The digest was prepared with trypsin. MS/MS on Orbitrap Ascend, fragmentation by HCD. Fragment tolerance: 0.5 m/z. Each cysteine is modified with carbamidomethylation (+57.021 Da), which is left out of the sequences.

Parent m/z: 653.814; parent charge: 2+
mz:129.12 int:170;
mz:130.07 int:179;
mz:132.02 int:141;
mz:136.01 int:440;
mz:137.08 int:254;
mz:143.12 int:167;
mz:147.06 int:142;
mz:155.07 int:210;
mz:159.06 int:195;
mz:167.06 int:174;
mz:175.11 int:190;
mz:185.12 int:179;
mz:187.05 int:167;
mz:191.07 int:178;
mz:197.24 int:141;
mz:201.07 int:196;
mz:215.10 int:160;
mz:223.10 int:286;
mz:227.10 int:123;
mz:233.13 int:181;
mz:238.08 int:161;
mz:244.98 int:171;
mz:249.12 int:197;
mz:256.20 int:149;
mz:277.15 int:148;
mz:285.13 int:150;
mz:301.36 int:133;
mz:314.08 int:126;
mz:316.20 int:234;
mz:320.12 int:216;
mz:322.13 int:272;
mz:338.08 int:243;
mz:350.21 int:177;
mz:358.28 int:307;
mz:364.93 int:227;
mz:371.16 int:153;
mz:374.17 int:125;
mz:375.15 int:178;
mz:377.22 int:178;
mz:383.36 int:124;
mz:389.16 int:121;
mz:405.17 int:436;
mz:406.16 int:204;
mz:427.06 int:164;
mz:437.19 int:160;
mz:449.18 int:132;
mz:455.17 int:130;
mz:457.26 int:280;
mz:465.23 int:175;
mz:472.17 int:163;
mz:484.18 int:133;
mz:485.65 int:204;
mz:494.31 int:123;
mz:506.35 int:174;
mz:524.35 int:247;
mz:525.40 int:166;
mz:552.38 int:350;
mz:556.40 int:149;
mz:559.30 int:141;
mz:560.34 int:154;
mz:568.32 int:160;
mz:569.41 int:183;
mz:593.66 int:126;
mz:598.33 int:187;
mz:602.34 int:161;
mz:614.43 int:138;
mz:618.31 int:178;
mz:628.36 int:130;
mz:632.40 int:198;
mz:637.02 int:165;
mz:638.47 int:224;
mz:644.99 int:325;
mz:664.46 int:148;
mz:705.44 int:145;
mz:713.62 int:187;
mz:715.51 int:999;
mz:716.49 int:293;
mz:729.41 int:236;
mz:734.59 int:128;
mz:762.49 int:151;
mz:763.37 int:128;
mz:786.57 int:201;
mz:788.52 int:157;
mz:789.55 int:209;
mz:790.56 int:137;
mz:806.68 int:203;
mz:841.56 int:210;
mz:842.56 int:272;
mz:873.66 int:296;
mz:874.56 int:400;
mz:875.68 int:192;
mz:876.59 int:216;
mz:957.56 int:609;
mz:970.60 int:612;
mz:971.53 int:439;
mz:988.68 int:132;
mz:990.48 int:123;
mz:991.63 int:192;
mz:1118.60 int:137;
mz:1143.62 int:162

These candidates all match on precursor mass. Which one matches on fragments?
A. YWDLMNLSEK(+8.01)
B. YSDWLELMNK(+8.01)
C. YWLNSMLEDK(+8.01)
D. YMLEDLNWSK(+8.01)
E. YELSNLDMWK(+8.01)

A
Matched b and y ions per candidate: 11 for A, 4 for B, 6 for C, 3 for D and 5 for E.

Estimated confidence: 0.99
Fragment annotation:
ion	m/z
y8	957.56
p-H2O^2	644.99
y7	842.56
a2	322.13
y6	729.41
y1	155.07
Imm-W	159.06
y5	598.33
b2	350.21
b3	465.23
y9	1143.62
a3	437.19
b4-H2O	560.34
y3	371.16
y4	484.18